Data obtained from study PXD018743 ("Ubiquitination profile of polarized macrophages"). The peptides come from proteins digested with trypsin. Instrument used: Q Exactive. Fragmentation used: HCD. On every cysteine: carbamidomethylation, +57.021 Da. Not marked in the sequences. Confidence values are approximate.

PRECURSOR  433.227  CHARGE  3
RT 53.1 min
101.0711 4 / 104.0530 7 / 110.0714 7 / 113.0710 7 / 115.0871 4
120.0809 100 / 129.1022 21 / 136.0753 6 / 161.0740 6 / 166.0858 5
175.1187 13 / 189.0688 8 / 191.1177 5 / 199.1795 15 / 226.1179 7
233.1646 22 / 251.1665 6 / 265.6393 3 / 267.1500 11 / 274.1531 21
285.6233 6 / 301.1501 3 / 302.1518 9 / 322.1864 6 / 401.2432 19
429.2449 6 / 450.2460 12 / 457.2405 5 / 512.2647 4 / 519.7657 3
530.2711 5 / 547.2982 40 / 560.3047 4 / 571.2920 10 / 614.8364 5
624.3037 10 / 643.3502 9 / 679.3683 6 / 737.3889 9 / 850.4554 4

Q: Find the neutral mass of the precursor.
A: 1296.659 Da [(m/z − 1.00728) × 3].

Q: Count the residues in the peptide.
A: Its length is 9 residues.

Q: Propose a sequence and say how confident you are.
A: FFK(+114.04)DVPQFR
Reliability: confident

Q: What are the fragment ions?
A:
m/z 101.0711: imm Q
m/z 120.0809: imm F
m/z 175.1187: y1
m/z 226.1179: internal PQ
m/z 265.6393: y4-NH3 2+
m/z 267.1500: a2
m/z 274.1531: y4 2+
m/z 322.1864: y2
m/z 450.2460: y3
m/z 457.2405: internal K(+114.04)DV
m/z 530.2711: y4-NH3
m/z 547.2982: y4